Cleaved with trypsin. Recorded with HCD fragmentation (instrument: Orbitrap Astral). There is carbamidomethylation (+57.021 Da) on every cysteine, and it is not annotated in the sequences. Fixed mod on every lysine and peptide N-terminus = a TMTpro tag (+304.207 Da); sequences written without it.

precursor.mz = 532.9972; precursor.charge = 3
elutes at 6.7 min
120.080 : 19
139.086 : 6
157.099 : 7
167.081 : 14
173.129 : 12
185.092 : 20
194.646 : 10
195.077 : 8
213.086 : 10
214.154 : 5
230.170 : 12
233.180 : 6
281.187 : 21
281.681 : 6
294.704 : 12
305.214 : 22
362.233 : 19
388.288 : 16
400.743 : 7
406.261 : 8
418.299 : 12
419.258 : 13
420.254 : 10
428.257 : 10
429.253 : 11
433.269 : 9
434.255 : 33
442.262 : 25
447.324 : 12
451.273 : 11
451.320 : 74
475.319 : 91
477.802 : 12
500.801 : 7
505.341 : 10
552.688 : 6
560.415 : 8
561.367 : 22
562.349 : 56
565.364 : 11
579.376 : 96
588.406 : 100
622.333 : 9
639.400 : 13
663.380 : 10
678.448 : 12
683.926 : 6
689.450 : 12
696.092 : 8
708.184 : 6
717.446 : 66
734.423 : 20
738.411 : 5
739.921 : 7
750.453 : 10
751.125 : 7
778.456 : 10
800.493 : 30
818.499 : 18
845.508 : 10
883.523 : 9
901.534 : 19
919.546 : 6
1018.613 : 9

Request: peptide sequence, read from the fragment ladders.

Precursor m/z 532.9972, charge 3+, neutral mass 1595.970 Da.

For the y series, read from the C-terminus and start from water plus a proton (19.018):
y1 451.320: +432.302 = K(+304.21)
y2 579.376: +128.056 = Q
y3 678.448: +99.072 = V
Gap from the last y ion to MH+: 918.53 = residues not identified by this step

b series, N-terminal end first, starting from the mass of a proton (1.007):
b1 362.233: +361.226 = G with the terminal +304.21
b2 475.319: +113.086 = L/I
b3 588.406: +113.087 = L/I
b4 717.446: +129.040 = E
b5 818.499: +101.053 = T
b6 919.546: +101.047 = T
b7 1018.613: +99.067 = V
Subtract the last b ion from the whole peptide (MH+, less water): 560.35 = a gap consistent with K(+304.21) + Q

With a calculated mass of 1595.974 Da, GLLETTVQK is the matched peptide. Note that the steps do not separate L from I.

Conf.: 0.99
Fragment matches: 451.320 is y1+, 579.376 is y2+, 678.448 is y3+, 362.233 is b1+, 475.319 is b2+, 588.406 is b3+, 717.446 is b4+, 818.499 is b5+, 919.546 is b6+, 1018.613 is b7+, 561.367 is y2-H2O+, 562.349 is y2-NH3+, 281.681 is y2-NH3++, 800.493 is b5-H2O+, 901.534 is b6-H2O+, 447.324 is a2+, 560.415 is a3+, 689.450 is a4+, 305.214 is intact tag